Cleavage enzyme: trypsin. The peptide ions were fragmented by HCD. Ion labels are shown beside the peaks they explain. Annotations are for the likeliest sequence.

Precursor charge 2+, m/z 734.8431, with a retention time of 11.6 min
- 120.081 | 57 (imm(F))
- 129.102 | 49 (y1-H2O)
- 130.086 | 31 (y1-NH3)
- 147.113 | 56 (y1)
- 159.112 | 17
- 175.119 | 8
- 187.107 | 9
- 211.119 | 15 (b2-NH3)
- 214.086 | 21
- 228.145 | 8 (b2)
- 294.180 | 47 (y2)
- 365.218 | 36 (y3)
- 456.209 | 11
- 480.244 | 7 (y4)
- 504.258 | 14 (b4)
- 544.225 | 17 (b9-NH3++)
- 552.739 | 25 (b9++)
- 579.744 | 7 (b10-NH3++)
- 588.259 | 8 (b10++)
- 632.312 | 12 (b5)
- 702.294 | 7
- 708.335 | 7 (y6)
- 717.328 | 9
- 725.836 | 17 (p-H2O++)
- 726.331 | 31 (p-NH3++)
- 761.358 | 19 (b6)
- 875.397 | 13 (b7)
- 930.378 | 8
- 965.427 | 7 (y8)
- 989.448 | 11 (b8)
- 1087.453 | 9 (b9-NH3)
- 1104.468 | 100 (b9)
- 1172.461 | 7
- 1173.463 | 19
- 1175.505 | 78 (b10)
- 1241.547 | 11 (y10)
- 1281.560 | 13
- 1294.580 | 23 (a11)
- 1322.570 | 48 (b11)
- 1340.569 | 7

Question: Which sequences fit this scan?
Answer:
  ARFEQENNDAFK (99%)

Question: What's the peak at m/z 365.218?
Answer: That peak, m/z 365.218, is y3: the last 3 residues (AFK), charge 1+.

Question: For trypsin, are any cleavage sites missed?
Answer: 1; cleavage was missed after R2.

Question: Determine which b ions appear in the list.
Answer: b2, b4, b5, b6, b7, b8, b9, b10 and b11.

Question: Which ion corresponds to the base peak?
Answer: m/z 1104.468 is due to b9, that is, the first 9 residues (ARFEQENND), charge 1+.